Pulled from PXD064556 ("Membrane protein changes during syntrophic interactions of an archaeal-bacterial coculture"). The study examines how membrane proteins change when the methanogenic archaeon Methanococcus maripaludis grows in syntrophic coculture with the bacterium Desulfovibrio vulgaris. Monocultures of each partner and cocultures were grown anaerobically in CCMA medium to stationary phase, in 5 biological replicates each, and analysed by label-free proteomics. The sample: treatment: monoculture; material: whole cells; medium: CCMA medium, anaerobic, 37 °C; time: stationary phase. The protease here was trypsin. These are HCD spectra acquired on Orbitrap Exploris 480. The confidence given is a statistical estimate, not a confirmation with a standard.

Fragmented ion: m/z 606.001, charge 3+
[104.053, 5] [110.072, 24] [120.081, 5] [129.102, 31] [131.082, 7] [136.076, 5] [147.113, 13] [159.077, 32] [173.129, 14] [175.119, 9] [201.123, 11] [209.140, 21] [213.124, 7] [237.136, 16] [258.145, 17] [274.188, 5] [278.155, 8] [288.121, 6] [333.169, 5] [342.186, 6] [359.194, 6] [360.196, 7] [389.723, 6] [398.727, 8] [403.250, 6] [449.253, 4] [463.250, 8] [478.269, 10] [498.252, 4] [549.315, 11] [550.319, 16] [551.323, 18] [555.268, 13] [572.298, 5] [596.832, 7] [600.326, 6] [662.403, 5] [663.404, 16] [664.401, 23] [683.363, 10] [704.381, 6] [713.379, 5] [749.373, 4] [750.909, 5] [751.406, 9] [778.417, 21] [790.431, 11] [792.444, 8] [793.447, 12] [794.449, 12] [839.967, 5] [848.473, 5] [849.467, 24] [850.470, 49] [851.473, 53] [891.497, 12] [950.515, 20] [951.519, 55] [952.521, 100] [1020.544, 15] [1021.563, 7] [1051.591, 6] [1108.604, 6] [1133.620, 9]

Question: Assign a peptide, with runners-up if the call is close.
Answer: HVNFGKIEINSVSLMK (very strong, 99%)

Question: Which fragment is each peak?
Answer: 129.102 is y1-H2O, 110.072 is imm(H), 778.417 is y7, 209.140 is a2, 237.136 is b2, 1020.544 is y9, 555.268 is b5, 147.113 is y1, 891.497 is y8, 790.431 is y14++, 683.363 is b6, 478.269 is y4, 1133.620 is y10, 463.250 is b8++, 398.727 is b7++, 278.155 is y2, 1021.563 is b9-NH3, 704.381 is b13-H2O++, 342.186 is b6++, 389.723 is b7-H2O++, 600.326 is prec-NH3+++, 713.379 is b13++, 120.081 is imm(F), 104.053 is imm(M), 839.967 is y15++, 333.169 is b3-H2O, 498.252 is b4

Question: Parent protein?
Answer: RNA 2',3'-cyclic phosphodiesterase (LigT, Q6LZL3, Methanococcus maripaludis), residues 142 to 157.